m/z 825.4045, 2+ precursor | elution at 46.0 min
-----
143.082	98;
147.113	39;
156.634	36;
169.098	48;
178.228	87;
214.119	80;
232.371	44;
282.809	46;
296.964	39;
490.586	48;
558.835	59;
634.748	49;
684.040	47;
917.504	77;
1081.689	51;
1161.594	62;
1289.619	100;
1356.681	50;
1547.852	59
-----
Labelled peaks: 1289.619 (y11) | 143.082 (b2) | 214.119 (b3) | 917.504 (y8) | 147.113 (y1)
Rank 1: AAAFEDQENETVVVK
ID confidence: 90%
Mods: none
Chemical formula: C71H112N18O27
Monoisotopic mass: 1648.7944 Da
Error: +0.0 ppm
Matched intensity: 35%
Backbone bonds with an ion: 5 of 14
Observed mass: 1648.794 Da

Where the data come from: Digestion protease: trypsin. Measurements were performed with Orbitrap Fusion Lumos as the instrument.